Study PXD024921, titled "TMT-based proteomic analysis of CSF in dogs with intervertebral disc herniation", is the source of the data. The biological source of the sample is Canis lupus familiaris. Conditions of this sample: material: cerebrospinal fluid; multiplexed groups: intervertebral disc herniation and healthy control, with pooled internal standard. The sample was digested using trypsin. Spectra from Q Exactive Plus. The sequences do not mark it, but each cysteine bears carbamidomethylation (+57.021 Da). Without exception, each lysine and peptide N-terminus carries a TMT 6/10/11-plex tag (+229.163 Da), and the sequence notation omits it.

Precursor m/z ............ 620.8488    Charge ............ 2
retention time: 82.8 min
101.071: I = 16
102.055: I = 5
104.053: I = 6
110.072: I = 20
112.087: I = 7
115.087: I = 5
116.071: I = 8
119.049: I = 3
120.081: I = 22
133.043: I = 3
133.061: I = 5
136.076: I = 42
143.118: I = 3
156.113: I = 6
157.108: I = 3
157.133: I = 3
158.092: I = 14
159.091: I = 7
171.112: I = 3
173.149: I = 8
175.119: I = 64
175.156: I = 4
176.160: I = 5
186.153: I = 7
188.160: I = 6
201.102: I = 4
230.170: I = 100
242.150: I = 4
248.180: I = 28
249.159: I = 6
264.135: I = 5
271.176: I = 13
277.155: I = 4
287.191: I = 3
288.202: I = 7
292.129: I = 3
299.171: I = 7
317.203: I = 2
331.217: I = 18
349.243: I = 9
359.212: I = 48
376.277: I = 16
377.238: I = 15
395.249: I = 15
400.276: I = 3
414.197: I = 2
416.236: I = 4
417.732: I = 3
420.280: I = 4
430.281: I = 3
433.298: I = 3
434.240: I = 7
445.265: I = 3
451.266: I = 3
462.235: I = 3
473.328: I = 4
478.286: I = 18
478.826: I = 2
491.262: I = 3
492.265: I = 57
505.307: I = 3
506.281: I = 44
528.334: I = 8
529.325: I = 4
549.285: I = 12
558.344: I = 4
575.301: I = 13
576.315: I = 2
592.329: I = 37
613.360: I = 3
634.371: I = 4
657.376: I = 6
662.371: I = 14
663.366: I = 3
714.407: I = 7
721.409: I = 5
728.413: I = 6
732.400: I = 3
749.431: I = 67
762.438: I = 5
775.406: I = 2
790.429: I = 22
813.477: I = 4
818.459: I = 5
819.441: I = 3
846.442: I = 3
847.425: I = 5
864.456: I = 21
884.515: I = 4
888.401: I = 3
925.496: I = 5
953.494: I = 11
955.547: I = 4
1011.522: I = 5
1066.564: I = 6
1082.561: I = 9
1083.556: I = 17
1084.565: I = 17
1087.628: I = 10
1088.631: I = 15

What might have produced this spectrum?
FN(deam)GLQYLR (99%)

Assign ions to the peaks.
{"Q immonium": 101.071, "R-17 immonium": 112.087, "F immonium": 120.081, "Y immonium": 136.076, "y(1)-18": 157.108, "y(1)-17": 158.092, "y(1)": 175.119, "whole tag": 230.170, "y(2)-17": 271.176, "y(2)": 288.202, "int(GLQ)": 299.171, "a(1)": 349.243, "b(1)": 377.238, "int(N(deam)GLQ)": 414.197, "y(3)-17": 434.240, "y(3)": 451.266, "int(GLQY)": 462.235, "b(2)": 492.265, "b(3)": 549.285, "b(4)": 662.371, "y(6)-17": 732.400, "y(6)": 749.431, "a(5)": 762.438, "b(5)": 790.429, "y(7)-17": 847.425, "y(7)": 864.456, "a(6)": 925.496, "b(6)": 953.494}